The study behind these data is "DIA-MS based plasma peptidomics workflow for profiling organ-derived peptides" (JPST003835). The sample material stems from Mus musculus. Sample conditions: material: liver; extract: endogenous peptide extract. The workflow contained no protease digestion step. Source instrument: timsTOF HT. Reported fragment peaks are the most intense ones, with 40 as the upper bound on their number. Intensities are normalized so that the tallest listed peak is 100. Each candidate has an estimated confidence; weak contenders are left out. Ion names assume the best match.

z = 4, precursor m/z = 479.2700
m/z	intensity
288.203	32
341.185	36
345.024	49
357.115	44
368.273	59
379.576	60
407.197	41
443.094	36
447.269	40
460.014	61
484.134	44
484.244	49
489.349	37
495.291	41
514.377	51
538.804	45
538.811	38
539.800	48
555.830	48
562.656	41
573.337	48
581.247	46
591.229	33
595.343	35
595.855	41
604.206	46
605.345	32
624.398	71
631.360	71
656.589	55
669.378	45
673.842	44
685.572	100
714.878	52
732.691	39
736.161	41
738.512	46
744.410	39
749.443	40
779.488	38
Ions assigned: 288.203 y(2)+ +LR | 624.398 y(5)+ +AHK | 495.291 y(8)++ +DLH | 538.804 y(9)++ +S | 595.343 y(10)++ +L | 562.656 y(16)+++
Call: DLPGALSALSDLHAHKLR, fairly high, 90%
Mods: none | Calculated monoisotopic mass: 1913.0483 Da | Matched intensity: 14% | Measured neutral mass: 1913.051 Da | Order not shown by the fragments: D1-L2, P3-A8, D11-H13, A14-K16, L17-R18